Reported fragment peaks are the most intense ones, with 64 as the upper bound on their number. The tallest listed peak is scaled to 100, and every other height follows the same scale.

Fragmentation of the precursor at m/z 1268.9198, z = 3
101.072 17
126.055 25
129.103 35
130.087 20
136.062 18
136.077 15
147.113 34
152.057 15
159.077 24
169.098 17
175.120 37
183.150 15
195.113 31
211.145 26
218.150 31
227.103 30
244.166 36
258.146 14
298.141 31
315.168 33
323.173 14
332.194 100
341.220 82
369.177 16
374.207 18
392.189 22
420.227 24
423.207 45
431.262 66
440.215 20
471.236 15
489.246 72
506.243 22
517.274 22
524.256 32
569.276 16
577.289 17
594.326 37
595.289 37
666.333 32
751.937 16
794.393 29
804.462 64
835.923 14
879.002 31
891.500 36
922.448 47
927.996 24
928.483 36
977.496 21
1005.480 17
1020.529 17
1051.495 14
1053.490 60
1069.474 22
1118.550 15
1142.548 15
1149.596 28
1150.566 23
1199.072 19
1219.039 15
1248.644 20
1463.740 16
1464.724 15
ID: no reliable match
Precursor neutral mass: 3803.738 Da

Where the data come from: The sample comes from Neurospora crassa. Sample details: strain: FGSC 2489; genotype: wild type; medium: Vogel's salts, pre-grown on 2% sucrose; treatment: D-xylose; dose: 2 mM; time: 2 minute; extract: IMAC phosphopeptide enrichment. Source instrument: Q Exactive.